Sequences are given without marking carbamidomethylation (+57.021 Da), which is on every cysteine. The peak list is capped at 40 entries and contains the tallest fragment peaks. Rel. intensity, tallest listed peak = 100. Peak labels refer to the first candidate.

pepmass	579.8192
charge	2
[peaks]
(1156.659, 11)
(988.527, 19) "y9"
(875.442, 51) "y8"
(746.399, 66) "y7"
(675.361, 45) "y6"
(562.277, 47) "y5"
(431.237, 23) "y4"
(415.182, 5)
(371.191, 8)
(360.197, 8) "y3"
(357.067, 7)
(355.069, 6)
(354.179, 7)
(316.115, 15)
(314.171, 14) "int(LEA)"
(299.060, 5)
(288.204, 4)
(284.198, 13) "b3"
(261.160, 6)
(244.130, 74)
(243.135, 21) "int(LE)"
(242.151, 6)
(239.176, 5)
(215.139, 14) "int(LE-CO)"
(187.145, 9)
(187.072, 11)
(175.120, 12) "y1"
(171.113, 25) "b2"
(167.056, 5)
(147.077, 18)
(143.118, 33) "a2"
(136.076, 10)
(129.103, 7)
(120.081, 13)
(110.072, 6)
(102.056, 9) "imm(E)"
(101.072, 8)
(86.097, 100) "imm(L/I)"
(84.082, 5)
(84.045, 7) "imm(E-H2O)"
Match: GILEALMANAR [secure]
Modified residues: none
Mass error: +1.0 ppm
Matched intensity: 67%
Backbone bonds with an ion: 8 of 10
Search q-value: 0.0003
Observed mass: 1157.624 Da
Residues whose order the peaks leave open: G1-I2, N9-A10

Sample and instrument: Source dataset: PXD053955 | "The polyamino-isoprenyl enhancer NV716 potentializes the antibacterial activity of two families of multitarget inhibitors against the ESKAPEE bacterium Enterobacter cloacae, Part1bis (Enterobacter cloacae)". The sample under study is from Enterobacter cloacae. Recorded for this sample: strain: ATCC 23355; material: cell lysate; extract: streptavidin enrichment of click-labelled proteins. Enzyme: trypsin. MS instrument: Q Exactive Plus. Fragment peaks have been charge-reduced to 1+ wherever their charge could be determined.